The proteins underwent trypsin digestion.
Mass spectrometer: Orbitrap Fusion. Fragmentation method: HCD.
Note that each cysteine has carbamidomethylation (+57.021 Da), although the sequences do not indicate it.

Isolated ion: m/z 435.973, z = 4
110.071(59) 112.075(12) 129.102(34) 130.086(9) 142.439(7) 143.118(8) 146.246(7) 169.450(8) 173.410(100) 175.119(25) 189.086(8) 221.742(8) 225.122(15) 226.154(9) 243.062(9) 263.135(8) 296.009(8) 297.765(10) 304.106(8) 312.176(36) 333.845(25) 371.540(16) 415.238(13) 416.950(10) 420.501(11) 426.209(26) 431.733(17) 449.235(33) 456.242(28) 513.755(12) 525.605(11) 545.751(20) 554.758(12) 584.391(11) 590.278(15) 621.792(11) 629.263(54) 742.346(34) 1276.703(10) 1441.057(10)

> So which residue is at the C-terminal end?
Arginine, i.e. R.

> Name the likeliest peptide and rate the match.
GGAGRDDLHAGTALHHR, 0.99

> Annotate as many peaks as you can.
y1 (175.119) | y2 (312.176) | y3 (449.235) | y3 2+ (225.122) | y8 2+ (431.733) | y9 3+ (333.845) | y10 3+ (371.540) | b7 (629.263) | b8 (742.346) | b12 2+ (554.758) | b13 2+ (590.278) | b12-H2O 2+ (545.751) | imm H (110.071)

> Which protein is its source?
POU domain, class 3, transcription factor 3 (POU3F3, P20264), residues 151 to 167.